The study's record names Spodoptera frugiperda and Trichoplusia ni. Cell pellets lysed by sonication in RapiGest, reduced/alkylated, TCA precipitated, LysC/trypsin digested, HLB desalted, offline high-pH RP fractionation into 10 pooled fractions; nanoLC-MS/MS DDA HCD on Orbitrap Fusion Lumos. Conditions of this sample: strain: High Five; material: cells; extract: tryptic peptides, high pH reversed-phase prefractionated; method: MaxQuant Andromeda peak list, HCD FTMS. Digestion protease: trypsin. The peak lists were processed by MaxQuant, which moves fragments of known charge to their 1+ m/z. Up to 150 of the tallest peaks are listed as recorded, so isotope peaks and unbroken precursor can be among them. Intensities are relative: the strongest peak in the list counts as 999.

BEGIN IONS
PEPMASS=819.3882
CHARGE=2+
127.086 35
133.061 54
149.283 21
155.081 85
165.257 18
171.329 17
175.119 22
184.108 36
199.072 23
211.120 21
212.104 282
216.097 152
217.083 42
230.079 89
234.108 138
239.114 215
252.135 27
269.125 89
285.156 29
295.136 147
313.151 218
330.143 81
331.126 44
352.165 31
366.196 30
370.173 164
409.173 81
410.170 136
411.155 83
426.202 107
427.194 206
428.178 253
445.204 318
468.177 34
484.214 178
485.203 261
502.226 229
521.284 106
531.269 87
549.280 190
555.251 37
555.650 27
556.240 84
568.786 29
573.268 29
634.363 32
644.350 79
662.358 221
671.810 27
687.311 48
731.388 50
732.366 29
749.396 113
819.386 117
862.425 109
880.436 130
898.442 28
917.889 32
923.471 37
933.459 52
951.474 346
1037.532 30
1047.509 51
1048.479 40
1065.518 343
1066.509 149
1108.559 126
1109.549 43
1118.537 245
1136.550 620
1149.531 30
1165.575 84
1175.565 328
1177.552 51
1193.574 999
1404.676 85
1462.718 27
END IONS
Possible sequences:
* HTGPGVLSMANAGPNTN	0.99
Elemental formula: C67H108N22O24S
Precursor mass error: -0.6 ppm
Share of listed intensity explained: 85%
Backbone bonds with an ion: 11 of 16
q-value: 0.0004
Termini: one end was not made by the enzyme
Residues whose order the peaks leave open: H1-T2, G3-V6, P14-N15
Ions assigned: 127.086 -> int. GP-CO; 133.061 -> y1; 155.081 -> int. GP; 184.108 -> int. PN-CO; 211.120 -> a2; 212.104 -> int. PN; 216.097 -> y2-H2O; 217.083 -> y2-NH3; 234.108 -> y2; 239.114 -> b2; 269.125 -> int. GPN; 313.151 -> int. PNT; 330.143 -> y3-H2O; 331.126 -> y3-NH3; 366.196 -> b8-H2O++; 370.173 -> int. GPNT; 427.194 -> y4-H2O; 428.178 -> y4-NH3; 445.204 -> y4; 484.214 -> y5-H2O; 485.203 -> y5-NH3; 502.226 -> y5; 521.284 -> a6; 531.269 -> b6-H2O; 549.280 -> b6; 555.251 -> y6-H2O; 556.240 -> y6-NH3; 568.786 -> b12++; 573.268 -> y6; 644.350 -> b7-H2O; 662.358 -> b7; 687.311 -> y7; 731.388 -> b8-H2O; 749.396 -> b8; 819.386 -> p++; 862.425 -> b9-H2O; 880.436 -> b9; 933.459 -> b10-H2O; 951.474 -> b10; 1047.509 -> b11-H2O; 1048.479 -> b11-NH3; 1065.518 -> b11; 1108.559 -> a12; 1118.537 -> b12-H2O; 1136.550 -> b12; 1165.575 -> a13; 1175.565 -> b13-H2O; 1193.574 -> b13; 1404.676 -> b15